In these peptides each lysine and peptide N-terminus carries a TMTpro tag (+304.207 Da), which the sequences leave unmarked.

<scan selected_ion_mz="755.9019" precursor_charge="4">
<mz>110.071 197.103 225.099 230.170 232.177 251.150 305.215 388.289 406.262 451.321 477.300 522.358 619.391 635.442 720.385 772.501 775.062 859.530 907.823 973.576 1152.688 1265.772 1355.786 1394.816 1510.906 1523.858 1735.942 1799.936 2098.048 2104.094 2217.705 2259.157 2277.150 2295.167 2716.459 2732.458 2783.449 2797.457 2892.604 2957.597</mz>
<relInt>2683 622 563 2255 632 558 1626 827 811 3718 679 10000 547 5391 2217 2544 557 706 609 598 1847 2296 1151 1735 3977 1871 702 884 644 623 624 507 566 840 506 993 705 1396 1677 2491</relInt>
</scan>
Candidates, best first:
1. TAQDKIEEM(ox)EM(ox)TNSHLAK: 99%
Theoretical neutral mass: 3019.5776 Da; Cleavages seen: 14 of 17; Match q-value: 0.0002; Source protein: Leucine-rich repeat flightless-interacting protein 2 (Lrrfip2, Q91WK0); Protein's organism: Mus musculus; Order not fixed by the main ion series: Q3-D4, M9-E10, M11-T12
Fragment annotation:
451.321	y1
522.358	y2
635.442	y3
772.501	y4
859.530	y5
973.576	y6
406.262	b1
477.300	b2
720.385	b4
1152.688	b5
1265.772	b6
1394.816	b7
1523.858	b8
1799.936	b10
1735.942	b10-CH4SO
197.103	int. SH-CO
225.099	int. SH
251.150	int. HL
110.071	imm(H)
305.215	intact tag

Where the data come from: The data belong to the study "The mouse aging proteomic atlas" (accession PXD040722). This sample is of Mus musculus origin. Conditions of this sample: strain: C57BL/6J; genotype: wild type; mixed in run: ages 6, 15, 24 and 30 months. Digested with trypsin. MS used: Orbitrap Fusion Lumos.